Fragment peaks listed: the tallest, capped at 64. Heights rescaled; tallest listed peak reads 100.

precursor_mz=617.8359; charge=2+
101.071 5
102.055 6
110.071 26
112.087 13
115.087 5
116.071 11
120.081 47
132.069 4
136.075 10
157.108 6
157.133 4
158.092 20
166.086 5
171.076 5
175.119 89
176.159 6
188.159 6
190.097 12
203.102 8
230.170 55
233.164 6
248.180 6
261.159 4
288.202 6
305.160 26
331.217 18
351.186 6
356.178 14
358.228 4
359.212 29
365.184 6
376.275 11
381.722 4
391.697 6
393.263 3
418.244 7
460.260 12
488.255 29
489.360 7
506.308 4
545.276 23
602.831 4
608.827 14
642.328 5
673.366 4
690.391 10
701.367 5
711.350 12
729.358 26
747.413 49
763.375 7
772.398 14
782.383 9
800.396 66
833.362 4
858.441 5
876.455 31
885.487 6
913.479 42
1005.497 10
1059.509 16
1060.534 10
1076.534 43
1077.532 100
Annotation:
  175.119 y1
  506.308 y4
  690.391 y6
  747.413 y7
  876.455 y8
  359.212 b1
  488.255 b2
  545.276 b3
  642.328 b4
  729.358 b5
  800.396 b6
  913.479 b7
  157.108 y1-H2O
  158.092 y1-NH3
  305.160 y2-NH3
  418.244 y3-NH3
  673.366 y6-NH3
  858.441 y8-H2O
  711.350 b5-H2O
  782.383 b6-H2O
  331.217 a1
  460.260 a2
  701.367 a5
  772.398 a6
  885.487 a7
  608.827 prec-H2O^2
  233.164 int(LF-CO)
  261.159 int(LF)
  102.055 imm E
  112.087 imm R-NH3
  120.081 imm F
  230.170 intact tag
First choice: (tmt)-EEGPSALFR (99%)
Calculated monoisotopic mass: 1233.6556 Da
Precursor error: +1.3 ppm
Explained intensity: 65%
From protein: Mitochondrial carnitine/acylcarnitine carrier protein (NEMVEDRAFT_v1g242628, A7S3K4)
Organism: Nematostella vectensis
Measured neutral mass: 1233.657 Da
Residues the ladder does not order: none

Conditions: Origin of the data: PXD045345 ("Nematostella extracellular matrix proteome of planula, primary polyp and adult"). Sample from Nematostella vectensis. Experimental condition: material: decellularized mesoglea (extracellular matrix). The protease used was trypsin. The instrument in this experiment was Q Exactive.